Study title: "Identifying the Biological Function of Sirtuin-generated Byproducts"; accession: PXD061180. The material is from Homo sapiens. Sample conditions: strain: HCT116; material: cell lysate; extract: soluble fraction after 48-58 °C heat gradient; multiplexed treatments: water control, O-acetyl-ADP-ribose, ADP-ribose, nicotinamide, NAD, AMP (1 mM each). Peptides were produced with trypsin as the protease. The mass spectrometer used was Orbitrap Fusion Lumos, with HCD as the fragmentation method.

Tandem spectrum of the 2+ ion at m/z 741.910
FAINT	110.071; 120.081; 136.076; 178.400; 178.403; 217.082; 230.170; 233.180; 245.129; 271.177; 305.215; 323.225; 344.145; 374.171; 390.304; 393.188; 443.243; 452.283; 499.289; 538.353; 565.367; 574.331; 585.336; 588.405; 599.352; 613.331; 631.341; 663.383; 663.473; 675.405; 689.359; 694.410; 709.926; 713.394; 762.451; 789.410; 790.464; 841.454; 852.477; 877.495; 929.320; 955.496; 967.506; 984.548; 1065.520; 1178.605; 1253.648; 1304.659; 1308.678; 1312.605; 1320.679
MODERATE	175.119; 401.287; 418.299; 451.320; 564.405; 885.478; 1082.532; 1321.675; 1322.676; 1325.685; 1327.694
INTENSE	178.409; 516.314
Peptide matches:
1. (+304.21)-IFEGTN(+0.98)DILR [high, 99%]
Mods: a TMTpro tag on the N-terminus and deamidation on N6
Matched intensity: 34%
Backbone bonds with an ion: 7 of 9
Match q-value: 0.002
Fragment matches: 120.081 is imm. F, 175.119 is y1, 271.177 is y2-NH3, 305.215 is whole tag, 344.145 is internal N(+0.98)DI, 390.304 is a1, 401.287 is y3, 418.299 is b1, 499.289 is y4-NH3, 516.314 is y4, 565.367 is b2, 613.331 is y5-H2O, 631.341 is y5, 694.410 is b3, 789.410 is y7, 852.477 is b5, 967.506 is b6, 1065.520 is y9, 1082.532 is b7